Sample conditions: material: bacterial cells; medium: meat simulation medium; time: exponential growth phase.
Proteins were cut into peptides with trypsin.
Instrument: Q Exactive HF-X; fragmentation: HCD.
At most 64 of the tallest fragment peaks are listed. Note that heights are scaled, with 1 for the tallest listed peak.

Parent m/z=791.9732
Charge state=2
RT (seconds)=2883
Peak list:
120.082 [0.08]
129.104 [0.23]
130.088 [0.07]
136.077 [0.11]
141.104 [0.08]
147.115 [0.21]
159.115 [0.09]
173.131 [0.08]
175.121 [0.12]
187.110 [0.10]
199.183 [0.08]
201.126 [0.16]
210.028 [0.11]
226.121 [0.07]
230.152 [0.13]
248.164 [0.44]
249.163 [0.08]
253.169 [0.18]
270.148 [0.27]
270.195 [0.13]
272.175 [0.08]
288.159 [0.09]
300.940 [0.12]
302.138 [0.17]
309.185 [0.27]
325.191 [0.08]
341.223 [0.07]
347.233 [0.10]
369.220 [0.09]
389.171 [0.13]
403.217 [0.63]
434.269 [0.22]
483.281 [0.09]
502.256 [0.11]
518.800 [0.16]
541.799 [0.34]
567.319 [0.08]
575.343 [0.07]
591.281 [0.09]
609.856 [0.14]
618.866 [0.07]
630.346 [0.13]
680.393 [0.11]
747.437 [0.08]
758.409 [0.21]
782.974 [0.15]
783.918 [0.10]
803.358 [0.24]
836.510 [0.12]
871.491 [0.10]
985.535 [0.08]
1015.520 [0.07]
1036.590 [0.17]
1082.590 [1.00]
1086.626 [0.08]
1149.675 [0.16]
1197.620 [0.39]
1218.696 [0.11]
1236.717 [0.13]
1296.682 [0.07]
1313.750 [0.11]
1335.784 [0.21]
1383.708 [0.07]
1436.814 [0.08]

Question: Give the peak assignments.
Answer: y1 = 147.115 | y2 = 248.164 | y3 = 347.233 | y4 = 434.269 | y7 = 747.437 | y12 = 1313.750 | b2 = 270.195 | b7 = 836.510 | b8++ = 483.281 | b9 = 1036.590 | b9++ = 518.800 | b10 = 1149.675 | b10++ = 575.343 | b11 = 1236.717 | b11++ = 618.866 | b12 = 1335.784 | b13 = 1436.814 | y1-H2O = 129.104 | y1-NH3 = 130.088 | y2-H2O = 230.152 | b2-NH3 = 253.169 | b11-H2O = 1218.696 | b11-H2O++ = 609.856 | p-H2O++ = 782.974 | int(PLQID) = 567.319

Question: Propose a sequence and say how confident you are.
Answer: LRPLQIDEAISVTK
Probability correct: 0.99
Looks chimeric with: LSSVDPNLQNIPMR, charge 2, m/z 792.42; its peaks: y1 = 175.121 | b2 = 201.126 | b3 = 288.159 | y3 = 403.217 | b5 = 502.256 | y5 = 630.346 | y6 = 758.409 | y7 = 871.491 | y8 = 985.535 | y9 = 1082.590 | y10 = 1197.620 | y11 = 1296.682